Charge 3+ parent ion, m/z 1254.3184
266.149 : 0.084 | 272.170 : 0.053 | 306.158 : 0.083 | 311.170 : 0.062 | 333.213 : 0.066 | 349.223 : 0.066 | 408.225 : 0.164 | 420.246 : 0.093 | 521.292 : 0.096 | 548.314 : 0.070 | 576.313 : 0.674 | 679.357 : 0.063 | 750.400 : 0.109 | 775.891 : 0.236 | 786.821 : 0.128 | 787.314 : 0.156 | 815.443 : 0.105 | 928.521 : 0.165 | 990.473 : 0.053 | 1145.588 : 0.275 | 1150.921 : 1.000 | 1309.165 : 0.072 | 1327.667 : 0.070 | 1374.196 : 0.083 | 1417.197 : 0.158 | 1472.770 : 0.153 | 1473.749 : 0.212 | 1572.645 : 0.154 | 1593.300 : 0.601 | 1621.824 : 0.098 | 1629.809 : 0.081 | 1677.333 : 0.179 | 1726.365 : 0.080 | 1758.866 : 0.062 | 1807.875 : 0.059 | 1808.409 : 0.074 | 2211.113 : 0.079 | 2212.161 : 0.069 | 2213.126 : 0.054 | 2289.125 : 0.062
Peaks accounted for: 333.213 is y3 | 420.246 is y4 | 521.292 is y5 | 679.357 is y7 | 750.400 is y8 | 775.891 is y16++ | 2289.125 is y24 | 1309.165 is y28++ | 1417.197 is y30++ | 1473.749 is y31++ | 1593.300 is y34++ | 1677.333 is y36++ | 1150.921 is y37+++ | 311.170 is b3 | 408.225 is b4 | 576.313 is b6 | 815.443 is b9 | 928.521 is b10 | 1472.770 is b16 | 548.314 is a6 | 266.149 is internal PPA
Suggested sequence: [Gln->pyro-Glu]-QAKPPAPAAISESVAAPAALLSADRGLNSGSEASATSSVK
Match probability: 0.90
Mass error: +1.5 ppm; Matched intensity: 71%; Bond coverage: 13 of 39; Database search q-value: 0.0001; Protein: Anillin (Anln, Q8K298); Location: 103-142; Taxon: Mus musculus; Neutral mass: 3759.933 Da; Stretches of unproven order: Q1-K3, P5-A6, P7-A9, S11-E12, S13-A16, P17-D24, R25-E32, S34-A35, S38-K40

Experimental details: Taxonomy: Mus musculus. The sample: material: nuclear extract; extract: GFP-trap immunoprecipitate. Digested with trypsin. Acquisition details: instrument Q Exactive HF-X, fragmentation HCD.